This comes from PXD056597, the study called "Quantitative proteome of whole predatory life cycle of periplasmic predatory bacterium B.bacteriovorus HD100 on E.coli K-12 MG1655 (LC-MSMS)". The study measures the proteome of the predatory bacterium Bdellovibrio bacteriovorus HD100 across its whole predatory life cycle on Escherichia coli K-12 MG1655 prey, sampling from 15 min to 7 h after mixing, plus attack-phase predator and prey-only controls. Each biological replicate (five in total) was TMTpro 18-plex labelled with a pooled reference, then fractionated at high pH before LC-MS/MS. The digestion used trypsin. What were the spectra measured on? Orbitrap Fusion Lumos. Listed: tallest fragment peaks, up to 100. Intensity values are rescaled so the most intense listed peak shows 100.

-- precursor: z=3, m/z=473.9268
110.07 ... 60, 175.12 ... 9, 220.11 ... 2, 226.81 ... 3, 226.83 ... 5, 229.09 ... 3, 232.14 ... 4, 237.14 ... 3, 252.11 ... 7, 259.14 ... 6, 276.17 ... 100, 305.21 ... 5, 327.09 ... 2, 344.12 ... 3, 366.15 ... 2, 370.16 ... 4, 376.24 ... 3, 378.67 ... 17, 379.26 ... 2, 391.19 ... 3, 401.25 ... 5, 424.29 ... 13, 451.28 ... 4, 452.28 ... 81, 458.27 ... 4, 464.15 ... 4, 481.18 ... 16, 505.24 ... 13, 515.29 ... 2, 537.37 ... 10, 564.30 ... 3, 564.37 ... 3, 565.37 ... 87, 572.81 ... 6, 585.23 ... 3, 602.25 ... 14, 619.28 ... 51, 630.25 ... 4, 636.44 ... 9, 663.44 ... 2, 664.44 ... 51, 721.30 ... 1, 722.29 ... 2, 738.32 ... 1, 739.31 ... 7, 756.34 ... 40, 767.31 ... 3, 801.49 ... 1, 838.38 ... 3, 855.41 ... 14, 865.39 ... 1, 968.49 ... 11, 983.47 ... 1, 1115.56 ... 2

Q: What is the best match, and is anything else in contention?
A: (tmtpro)-FLVHNNDTR
Confidence: confident
Competing matches: -

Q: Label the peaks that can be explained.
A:
ion	m/z
y1+ +R	175.12
y2+ +T	276.17
y3+ +D	391.19
y4+ +N	505.24
y5+ +N	619.28
y6+ +H	756.34
y6++	378.67
y7+ +V	855.41
y8+ +L	968.49
b1+ +(tmtpro)-F	452.28
b2+ +L	565.37
b3+ +V	664.44
b4+ +H	801.49
b4++	401.25
b5++ +N	458.27
b6++ +N	515.29
b7++ +D	572.81
y2-NH3+	259.14
y5-NH3+	602.25
y6-H2O+	738.32
y6-NH3+	739.31
y6-NH3++	370.16
y7-NH3+	838.38
b7-NH3++	564.30
a1+	424.29
a2+	537.37
a3+	636.44
int NN	229.09
int VH	237.14
int HN	252.11
int NND	344.12
int HNN	366.15
int HNND	481.18
Imm-H	110.07
tag ion	305.21

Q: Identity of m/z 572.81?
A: m/z 572.81 = b7++; the first 7 residues (FLVHNND), charge 2+.

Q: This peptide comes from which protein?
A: Predicted exonuclease of the beta-lactamase family (Bd2036, Q6MLH4), residues 17 to 25.